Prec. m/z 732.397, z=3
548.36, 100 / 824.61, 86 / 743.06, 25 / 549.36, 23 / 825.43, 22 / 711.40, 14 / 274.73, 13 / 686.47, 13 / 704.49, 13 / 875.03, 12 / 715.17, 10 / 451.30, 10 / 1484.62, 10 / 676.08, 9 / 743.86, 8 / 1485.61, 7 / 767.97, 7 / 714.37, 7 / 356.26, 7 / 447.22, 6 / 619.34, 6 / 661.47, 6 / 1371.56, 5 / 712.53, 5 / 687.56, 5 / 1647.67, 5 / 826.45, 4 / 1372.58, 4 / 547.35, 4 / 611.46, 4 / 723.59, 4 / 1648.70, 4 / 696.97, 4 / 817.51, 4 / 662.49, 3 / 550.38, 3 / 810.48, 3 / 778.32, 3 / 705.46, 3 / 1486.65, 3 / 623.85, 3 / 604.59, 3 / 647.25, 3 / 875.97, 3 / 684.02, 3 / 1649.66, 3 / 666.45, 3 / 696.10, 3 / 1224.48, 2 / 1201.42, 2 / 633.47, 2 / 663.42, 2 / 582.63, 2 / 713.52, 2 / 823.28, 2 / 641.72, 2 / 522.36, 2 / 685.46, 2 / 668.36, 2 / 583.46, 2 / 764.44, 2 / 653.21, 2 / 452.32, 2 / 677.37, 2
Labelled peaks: 451.30 is y1; 548.36 is y2; 274.73 is y2^2; 711.40 is y3; 356.26 is y3^2; 623.85 is y7^2; 875.03 is y11^2; 447.22 is b4; 1224.48 is b10; 1371.56 is b11; 686.47 is b11^2; 1484.62 is b12; 743.06 is b12^2; 1647.67 is b13; 677.37 is b11-H2O^2; 824.61 is b13^2 or y4; 452.32 is y1+i; 549.36 is y2+i; 712.53 is y3+i; 1372.58 is b11+i; 1485.61 is b12+i; 1648.70 is b13+i
Proposed peptide: YGLIPEEFFQFLYPK[+304.2071]
Confidence: 0.99
Matched intensity: 66% | Backbone bonds with an ion: 7 of 14 | Source protein: ATP synthase peripheral stalk subunit b, mitochondrial (ATP5PB, P24539) | Residues: 56-70 | Order not fixed by the main ion series: Y1-I4, P5-F8, F9-Q10

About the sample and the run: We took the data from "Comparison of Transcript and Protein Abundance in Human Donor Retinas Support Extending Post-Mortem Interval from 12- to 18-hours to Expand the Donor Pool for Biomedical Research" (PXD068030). Organism(s): Homo sapiens. The sample: material: retina (macular punch inferior to fovea); mixed in multiplex: post-mortem interval 12 h and 18 h, 7 donors; fraction: high pH fraction 34% acetonitrile. Digestion was done with trypsin. Fragmentation: CID; instrument: Orbitrap Eclipse. Fragment m/z values are accurate only to about 0.5.